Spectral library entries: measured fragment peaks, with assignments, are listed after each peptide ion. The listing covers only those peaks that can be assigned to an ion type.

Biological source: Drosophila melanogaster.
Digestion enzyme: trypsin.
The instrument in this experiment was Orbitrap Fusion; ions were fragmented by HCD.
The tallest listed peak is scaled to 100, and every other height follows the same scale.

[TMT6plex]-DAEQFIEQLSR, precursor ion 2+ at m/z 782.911
- 230.170  100 intact tag
- 820.404  68 b(5)
- 673.336  61 b(4)
- 345.197  52 b(1)
- 175.119  44 y(1)
- 1221.630  38 y(10) M+1
- 545.277  36 b(3)
- 1220.627  31 y(10)
- 503.294  30 y(4)
- 933.489  25 b(6)
- 1062.531  25 b(7)
- 120.081  20 immonium F
- 416.234  17 b(2)
- 1020.548  17 y(8)
- 792.409  14 a(5)
- 245.124  13 y(2)-NH3
- 892.489  13 y(7)
- 388.239  13 a(2)
- 517.282  12 a(3)
- 158.093  12 y(1)-NH3
- 1190.590  11 b(8)
Confidence in the match: 0.99

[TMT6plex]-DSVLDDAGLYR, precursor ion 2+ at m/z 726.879
- 579.323  100 y(5)
- 694.350  73 y(6)
- 230.170  48 intact tag
- 874.434  41 b(6)
- 175.119  40 y(1)
- 531.296  39 b(3)
- 759.407  37 b(5)
- 644.380  30 b(4)
- 809.377  29 y(7)
- 1002.492  29 b(8)
- 432.228  26 b(2)
- 345.196  25 b(1)
- 321.155  20 y(2)-NH3
- 1108.560  20 y(10)
- 503.301  18 a(3)
- 136.075  18 immonium Y
- 922.460  11 y(8)
- 404.234  8 a(2)
- 158.092  8 y(1)-NH3
- 1115.576  8 b(9)
- 945.471  7 b(7)
- 1087.581  6 a(9)
- 616.386  6 a(4)
- 338.181  5 y(2)
- 792.349  5 y(7)-NH3
Confidence in the match: 0.99